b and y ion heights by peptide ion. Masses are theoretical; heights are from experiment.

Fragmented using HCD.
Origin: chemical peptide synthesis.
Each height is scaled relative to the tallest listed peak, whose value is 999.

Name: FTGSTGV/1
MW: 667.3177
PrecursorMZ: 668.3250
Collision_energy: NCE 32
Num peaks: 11
118.086 70 y_1+
175.108 350 y_2+
249.123 999 b_2+
276.155 699 y_3+
306.145 290 b_3+
363.187 130 y_4+
393.177 270 b_4+
420.209 170 y_5+
494.225 90 b_5+
521.257 120 y_6+
551.246 90 b_6+

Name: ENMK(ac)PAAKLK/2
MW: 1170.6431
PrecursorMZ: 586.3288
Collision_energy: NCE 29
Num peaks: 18
147.113 120 y_1+
244.093 90 b_2+
260.197 110 y_2+
375.133 30 b_3+
388.292 70 y_3+
399.266 20 y_7++
459.329 50 y_4+
464.786 50 y_8++
513.276 20 b_9++
521.807 30 y_9++
530.366 40 y_5+
545.239 110 b_4+
627.419 999 y_6+
713.329 10 b_6+
784.366 30 b_7+
797.524 110 y_7+
928.565 90 y_8+
1025.545 70 b_9+

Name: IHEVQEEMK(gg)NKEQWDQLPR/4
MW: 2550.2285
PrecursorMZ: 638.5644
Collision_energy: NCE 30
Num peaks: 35
175.119 120 y_1+
251.150 919 b_2+
272.172 549 y_2+
304.164 110 b_5++
368.685 80 b_6++
380.193 380 b_3+
385.256 380 y_3+
407.714 60 y_6++
433.206 90 b_7++
479.261 430 b_4+
513.314 969 y_4+
519.271 50 y_11+++
537.259 70 b_12+++
562.951 180 y_12+++
600.312 180 y_9++
607.320 420 b_5+
628.341 999 y_5+
657.333 539 y_10++
680.314 170 b_15+++
736.362 390 b_6+
767.702 110 y_17+++
778.402 809 y_11++
805.386 90 b_12++
813.389 240 y_18+++
814.421 719 y_6+
843.923 629 y_12++
865.405 679 b_7+
869.415 150 b_13++
908.444 320 y_13++
942.479 260 y_7+
972.965 260 y_14++
996.445 100 b_8+
1019.968 100 b_15++
1036.995 110 y_15++
1071.522 150 y_8+

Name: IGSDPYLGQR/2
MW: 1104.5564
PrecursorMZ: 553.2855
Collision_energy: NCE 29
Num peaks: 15
171.113 220 b_2+
175.119 30 y_1+
258.145 70 b_3+
360.199 180 y_3+
367.203 320 y_6++
373.172 240 b_4+
424.717 40 y_7++
473.283 100 y_4+
633.288 30 b_6+
636.346 100 y_5+
733.399 999 y_6+
746.372 20 b_7+
848.426 110 y_7+
935.458 180 y_8+
992.480 470 y_9+

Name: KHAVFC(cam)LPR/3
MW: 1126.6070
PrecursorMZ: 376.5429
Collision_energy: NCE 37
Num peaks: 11
136.589 20 y_2++
175.119 999 y_1+
266.161 150 b_2+
272.172 869 y_2+
292.171 20 b_5++
337.198 170 b_3+
385.256 290 y_3+
436.267 130 b_4+
545.286 490 y_4+
583.335 40 b_5+
692.355 70 y_5+

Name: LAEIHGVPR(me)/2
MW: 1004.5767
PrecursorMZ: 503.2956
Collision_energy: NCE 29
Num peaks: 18
185.128 370 b_2+
189.135 110 y_1+
286.187 180 y_2+
290.172 719 y_5++
314.171 619 b_3+
346.714 340 y_6++
385.256 70 y_3+
411.235 270 y_7++
427.255 60 b_4+
442.277 869 y_4+
446.754 410 y_8++
564.314 160 b_5+
579.336 999 y_5+
621.336 40 b_6+
692.420 240 y_6+
720.404 60 b_7+
821.463 180 y_7+
892.500 60 y_8+

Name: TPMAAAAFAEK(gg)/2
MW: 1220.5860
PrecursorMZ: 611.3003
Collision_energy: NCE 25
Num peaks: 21
199.108 220 b_2+
261.156 999 y_1+
330.148 140 b_3+
390.198 410 y_2+
401.185 300 b_4+
461.235 390 y_3+
472.222 220 b_5+
512.250 80 y_9++
543.260 230 b_6+
560.776 460 y_10++
608.304 310 y_4+
614.297 300 b_7+
679.341 210 y_5+
750.378 290 y_6+
761.365 290 b_8+
821.415 340 y_7+
832.402 270 b_9+
892.452 320 y_8+
961.445 310 b_10+
1023.493 330 y_9+
1120.546 30 y_10+

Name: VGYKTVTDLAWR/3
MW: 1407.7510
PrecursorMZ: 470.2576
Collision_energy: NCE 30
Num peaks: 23
157.097 130 b_2+
175.119 220 y_1+
216.621 30 y_3++
273.163 30 y_4++
320.160 20 b_3+
361.198 410 y_2+
432.235 999 y_3+
432.727 40 b_8++
448.255 50 b_4+
545.319 729 y_4+
549.303 120 b_5+
617.827 30 b_11++
626.838 40 y_10++
648.372 110 b_6+
655.349 250 y_11++
660.346 549 y_5+
749.419 40 b_7+
761.394 420 y_6+
860.462 260 y_7+
864.446 260 b_8+
961.510 480 y_8+
977.530 30 b_9+
1089.605 50 y_9+

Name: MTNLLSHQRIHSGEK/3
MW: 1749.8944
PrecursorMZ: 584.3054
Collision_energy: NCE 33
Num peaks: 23
147.113 230 y_1+
233.095 230 b_2+
333.177 100 y_3+
347.138 210 b_3+
420.209 270 y_4+
460.222 50 b_4+
477.759 50 y_8++
541.282 40 b_9++
546.289 140 y_9++
557.268 150 y_5+
573.307 100 b_5+
589.805 579 y_10++
646.347 749 y_11++
670.352 20 y_6+
702.889 470 y_12++
759.910 999 y_13++
802.902 80 b_14++
810.434 769 y_14++
826.453 60 y_7+
954.512 80 y_8+
1091.570 70 y_9+
1178.603 80 y_10+
1291.687 30 y_11+

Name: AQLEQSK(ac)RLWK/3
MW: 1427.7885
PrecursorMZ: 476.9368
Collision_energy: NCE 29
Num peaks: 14
147.113 70 y_1+
200.103 260 b_2+
313.187 10 b_3+
333.192 60 y_2+
430.261 40 y_6++
494.290 140 y_7++
558.812 270 y_8++
602.377 30 y_4+
615.354 999 y_9++
679.383 50 y_10++
772.483 20 y_5+
859.515 90 y_6+
987.573 80 y_7+
1116.616 20 y_8+

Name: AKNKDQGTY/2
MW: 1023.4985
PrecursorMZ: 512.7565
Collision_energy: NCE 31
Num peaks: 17
182.081 989 y_1+
200.139 430 b_2+
283.129 300 y_2+
314.182 80 b_3+
340.150 60 y_3+
371.696 40 b_7++
422.220 350 b_8++
442.277 80 b_4+
468.209 140 y_4+
477.238 410 y_8++
557.304 170 b_5+
583.236 60 y_5+
685.363 170 b_6+
711.331 140 y_6+
742.384 170 b_7+
825.374 999 y_7+
843.432 210 b_8+

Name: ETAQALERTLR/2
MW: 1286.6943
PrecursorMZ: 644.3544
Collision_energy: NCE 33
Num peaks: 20
175.119 959 y_1+
231.098 160 b_2+
288.203 110 y_2+
302.135 70 b_3+
389.251 240 y_3+
394.243 40 y_6++
429.761 90 y_7++
430.193 100 b_4+
493.791 140 y_8++
501.230 110 b_5+
529.309 280 y_9++
545.352 270 y_4+
579.833 999 y_10++
674.394 40 y_5+
787.478 70 y_6+
858.516 120 y_7+
899.458 50 b_8+
1000.506 110 b_9+
1057.611 60 y_9+
1113.590 310 b_10+

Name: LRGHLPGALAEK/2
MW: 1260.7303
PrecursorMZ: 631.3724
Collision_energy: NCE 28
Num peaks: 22
147.113 450 y_1+
270.192 110 b_2+
276.155 380 y_2+
347.193 340 y_3+
401.738 330 b_8++
458.280 519 b_9++
460.277 130 y_4+
464.273 150 b_4+
493.798 539 b_10++
496.780 40 y_10++
531.314 60 y_5+
558.320 729 b_11++
577.357 999 b_5+
588.335 60 y_6+
685.388 869 y_7+
731.431 50 b_7+
798.472 70 y_8+
802.468 150 b_8+
915.552 370 b_9+
986.589 440 b_10+
992.552 120 y_10+
1115.632 440 b_11+

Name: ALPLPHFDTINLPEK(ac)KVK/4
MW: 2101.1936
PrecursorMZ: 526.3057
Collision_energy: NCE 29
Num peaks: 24
147.113 40 y_1+
185.128 370 b_2+
246.181 20 y_2+
272.694 10 y_4++
374.276 30 y_3+
385.742 470 y_6++
442.284 80 y_7++
499.306 60 y_8++
537.635 110 y_13+++
544.382 60 y_4+
555.848 10 y_9++
569.986 809 y_14+++
606.372 60 y_10++
607.680 70 y_15+++
640.031 320 y_16+++
663.885 60 y_11++
673.424 70 y_5+
737.419 160 y_12++
770.477 999 y_6+
805.949 90 y_13++
854.475 629 y_14++
883.561 90 y_7+
911.017 30 y_15++
997.604 120 y_8+